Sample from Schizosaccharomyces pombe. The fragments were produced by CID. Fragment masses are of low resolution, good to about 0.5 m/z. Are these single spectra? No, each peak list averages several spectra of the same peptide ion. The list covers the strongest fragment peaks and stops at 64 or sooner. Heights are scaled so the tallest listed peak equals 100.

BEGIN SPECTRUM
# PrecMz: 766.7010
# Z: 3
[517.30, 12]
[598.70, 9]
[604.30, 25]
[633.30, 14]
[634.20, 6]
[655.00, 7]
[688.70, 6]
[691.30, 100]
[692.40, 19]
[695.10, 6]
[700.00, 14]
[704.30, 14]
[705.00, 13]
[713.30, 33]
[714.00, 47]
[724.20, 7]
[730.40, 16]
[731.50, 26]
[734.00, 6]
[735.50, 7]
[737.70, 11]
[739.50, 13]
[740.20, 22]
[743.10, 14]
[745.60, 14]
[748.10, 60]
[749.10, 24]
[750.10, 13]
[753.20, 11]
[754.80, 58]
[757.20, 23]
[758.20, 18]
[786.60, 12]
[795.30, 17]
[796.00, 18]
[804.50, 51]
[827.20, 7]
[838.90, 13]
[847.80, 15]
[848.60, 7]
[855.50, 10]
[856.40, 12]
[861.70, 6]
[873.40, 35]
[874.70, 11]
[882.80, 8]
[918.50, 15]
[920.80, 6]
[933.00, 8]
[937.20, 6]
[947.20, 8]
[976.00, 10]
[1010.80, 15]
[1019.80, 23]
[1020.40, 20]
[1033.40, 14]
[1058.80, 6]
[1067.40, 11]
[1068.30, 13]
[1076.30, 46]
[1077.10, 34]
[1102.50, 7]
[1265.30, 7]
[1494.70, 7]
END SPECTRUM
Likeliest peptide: FLSSPNNIDNYDGGLSSQEIK
Certainty: 99%
Chemical formula: C99H152N26O37
Calculated monoisotopic mass: 2297.0812 Da
Intensity explained: 49%
Source protein: Translation initiation factor eIF2B subunit gamma (tif223, P56288)
Location: 288-308
Residues whose order the peaks leave open: F1-S3, S4-N6, N7-I8, D9-N10, Q18-E19, I20-K21
Interpreted peaks: 517.30 = y_4, 604.30 = y_5, 691.30 = y_6, 918.50 = y_9, 1033.40 = y_10, 598.70 = y_11(2+), 713.30 = y_13(2+), 827.20 = y_15(2+), 976.00 = y_18(2+), 873.40 = b_8, 1102.50 = b_10, 633.30 = b_11(2+), 1494.70 = b_14, 748.10 = b_14(2+), 847.80 = b_16(2+), 1020.40 = b_19(2+), 704.30 = y_13-18(2+), 855.50 = b_8-18, 856.40 = b_8-17, 795.30 = b_15-18(2+), 838.90 = b_16-18(2+), 804.50 = y_7 or b_15(2+), 1076.30 = y_20(2+) or b_20(2+), 692.40 = y_6 iso1